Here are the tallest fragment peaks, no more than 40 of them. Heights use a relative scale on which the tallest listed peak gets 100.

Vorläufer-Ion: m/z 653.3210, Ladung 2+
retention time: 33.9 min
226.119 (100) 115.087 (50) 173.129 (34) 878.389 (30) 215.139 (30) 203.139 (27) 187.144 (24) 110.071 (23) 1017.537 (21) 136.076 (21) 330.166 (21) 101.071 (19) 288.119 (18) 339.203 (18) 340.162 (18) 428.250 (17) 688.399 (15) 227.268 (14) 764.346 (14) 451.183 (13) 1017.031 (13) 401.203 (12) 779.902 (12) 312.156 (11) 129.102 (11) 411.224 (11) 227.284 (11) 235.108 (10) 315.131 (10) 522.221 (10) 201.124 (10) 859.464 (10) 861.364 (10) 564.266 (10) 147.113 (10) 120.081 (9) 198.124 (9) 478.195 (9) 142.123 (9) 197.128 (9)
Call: ITDAYAENPQIA - 99%
Molecular formula: C57H88N14O21
Calculated monoisotopic mass: 1304.6248 Da
Precursor mass error: +2.0 ppm
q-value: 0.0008
Peptide ends: one end was not made by the enzyme
Ion assignments: b8 (878.389) | b2 (215.139) | y2 (203.139) | a2 (187.144) | Imm-Y (136.076) | b3 (330.166) | Imm-Q (101.071) | internal TDA (288.119) | internal PQI (339.203) | internal NPQ (340.162) | y4 (428.250) | b7 (764.346) | internal TDAY (451.183) | b4 (401.203) | b3-H2O (312.156) | y4-NH3 (411.224) | internal AEN (315.131) | b8-NH3 (861.364) | b5 (564.266) | internal YAEN (478.195) | b2-H2O (197.128)

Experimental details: Cleavage enzyme: trypsin. Fragmented by HCD.